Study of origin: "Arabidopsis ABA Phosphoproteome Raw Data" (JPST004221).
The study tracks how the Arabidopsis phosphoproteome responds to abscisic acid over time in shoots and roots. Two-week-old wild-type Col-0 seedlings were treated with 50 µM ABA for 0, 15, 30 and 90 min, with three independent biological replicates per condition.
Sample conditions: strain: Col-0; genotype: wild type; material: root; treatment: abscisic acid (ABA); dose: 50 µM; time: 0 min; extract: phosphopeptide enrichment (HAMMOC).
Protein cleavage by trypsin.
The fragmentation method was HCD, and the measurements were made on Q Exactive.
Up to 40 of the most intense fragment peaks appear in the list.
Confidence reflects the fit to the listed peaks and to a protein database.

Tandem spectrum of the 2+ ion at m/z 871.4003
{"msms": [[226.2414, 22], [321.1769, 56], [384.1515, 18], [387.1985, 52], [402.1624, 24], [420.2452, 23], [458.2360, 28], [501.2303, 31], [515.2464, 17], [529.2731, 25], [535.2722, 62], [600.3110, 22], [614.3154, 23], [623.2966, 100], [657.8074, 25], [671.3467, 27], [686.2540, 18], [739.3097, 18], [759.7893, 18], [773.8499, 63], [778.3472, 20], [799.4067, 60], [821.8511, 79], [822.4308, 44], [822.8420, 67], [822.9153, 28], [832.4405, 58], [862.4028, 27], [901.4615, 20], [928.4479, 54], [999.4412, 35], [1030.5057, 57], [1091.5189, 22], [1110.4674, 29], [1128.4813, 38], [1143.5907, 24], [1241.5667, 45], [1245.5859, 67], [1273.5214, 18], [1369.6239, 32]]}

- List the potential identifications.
  VSGEGAIES[Phospho]PTVDVSSK (99%)

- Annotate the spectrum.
  y5 535.2722
y8 832.4405
y10-H3PO4 1030.5057
y3 321.1769
y11 1241.5667
y10 1128.4813
y9 999.4412
y13 1369.6239
b6 501.2303
y10-H2O 1110.4674
y11-H3PO4 1143.5907
b7 614.3154
y4 420.2452
y15++ 778.3472
y9-H3PO4 901.4615

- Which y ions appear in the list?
  y3, y4, y5, y8, y9, y10, y11, y13 and y15.